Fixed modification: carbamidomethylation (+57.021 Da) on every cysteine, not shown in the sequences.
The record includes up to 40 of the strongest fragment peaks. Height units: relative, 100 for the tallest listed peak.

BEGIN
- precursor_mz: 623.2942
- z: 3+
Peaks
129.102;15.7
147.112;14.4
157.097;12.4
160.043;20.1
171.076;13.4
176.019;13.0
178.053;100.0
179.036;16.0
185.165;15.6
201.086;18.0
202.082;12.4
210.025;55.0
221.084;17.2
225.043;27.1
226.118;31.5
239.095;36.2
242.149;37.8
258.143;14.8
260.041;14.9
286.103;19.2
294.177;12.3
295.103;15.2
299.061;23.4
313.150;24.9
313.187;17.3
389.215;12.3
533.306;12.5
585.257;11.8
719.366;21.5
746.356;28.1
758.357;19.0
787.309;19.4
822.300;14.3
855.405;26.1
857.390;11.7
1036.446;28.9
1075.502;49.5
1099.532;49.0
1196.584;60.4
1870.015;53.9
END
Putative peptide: GSQSPQSPPGAQGNWNQK
Estimated probability: 0.90
Theoretical neutral mass: 1866.8609 Da | Precursor mass error: -0.1 ppm | Share of listed intensity explained: 21% | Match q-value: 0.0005 | Protein: Sperm mitochondrial-associated cysteine-rich protein (Smcp, P15265) | Protein's organism: Mus musculus | Precursor neutral mass: 1866.861 Da | Residues the ladder does not order: G1-Q6, P9-Q12, G13-W15, N16-Q17
Ion assignments:
129.102 y(1)-18
147.112 y(1)
258.143 y(2)-17
389.215 y(3)
585.257 b(6)
746.356 y(6)
857.390 y(7)-17
1099.532 y(10)
1196.584 y(11)

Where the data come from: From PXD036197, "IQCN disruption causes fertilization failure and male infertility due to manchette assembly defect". The biological source of the sample is Mus musculus. The study examines how loss of the IQ-motif protein IQCN causes sperm head defects and fertilization failure. Calmodulin was immunoprecipitated from testes of wild-type and Iqcn knockout mice (two per group) and co-precipitated proteins were quantified label-free by LC-MS to find calmodulin-binding proteins altered by IQCN loss. Experimental condition: strain: C57BL/6J; material: testis; time: 8 weeks of age; extract: calmodulin immunoprecipitation eluate. Proteins were subjected to digestion with trypsin. The instrument was Q Exactive HF. Processing: isotope clusters collapsed and converted to charge 1; other peaks left as measured.